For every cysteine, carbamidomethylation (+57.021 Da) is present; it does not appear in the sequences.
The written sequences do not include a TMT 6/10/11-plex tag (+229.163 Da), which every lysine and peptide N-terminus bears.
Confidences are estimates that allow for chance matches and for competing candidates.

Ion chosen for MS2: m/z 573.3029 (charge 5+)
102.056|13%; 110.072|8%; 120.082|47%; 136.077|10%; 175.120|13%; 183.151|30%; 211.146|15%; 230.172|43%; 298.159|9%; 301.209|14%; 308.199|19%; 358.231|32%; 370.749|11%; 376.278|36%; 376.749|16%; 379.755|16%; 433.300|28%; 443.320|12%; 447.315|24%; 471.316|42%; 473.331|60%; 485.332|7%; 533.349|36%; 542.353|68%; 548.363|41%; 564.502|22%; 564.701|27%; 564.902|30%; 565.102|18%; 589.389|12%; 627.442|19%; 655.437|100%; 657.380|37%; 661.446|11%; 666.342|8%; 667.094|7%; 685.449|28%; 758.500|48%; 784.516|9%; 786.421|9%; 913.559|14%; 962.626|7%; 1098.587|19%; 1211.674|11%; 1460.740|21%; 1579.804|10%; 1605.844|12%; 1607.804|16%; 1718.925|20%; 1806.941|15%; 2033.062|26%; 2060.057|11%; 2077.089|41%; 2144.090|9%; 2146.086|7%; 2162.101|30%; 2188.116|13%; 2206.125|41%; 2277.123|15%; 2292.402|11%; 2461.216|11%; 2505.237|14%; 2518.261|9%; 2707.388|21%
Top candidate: not identified
Precursor neutral mass: 2861.478 Da

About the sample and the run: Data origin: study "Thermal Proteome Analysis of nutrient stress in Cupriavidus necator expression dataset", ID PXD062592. This one is from Cupriavidus necator H16. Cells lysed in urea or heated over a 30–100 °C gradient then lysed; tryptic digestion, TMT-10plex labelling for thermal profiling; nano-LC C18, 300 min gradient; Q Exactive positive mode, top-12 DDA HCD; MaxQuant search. Conditions of this sample: strain: H16; material: cells. Digestion enzyme: trypsin. For these measurements the instrument was Q Exactive. Where isotope peaks gave a fragment's charge, it was converted to its singly charged m/z.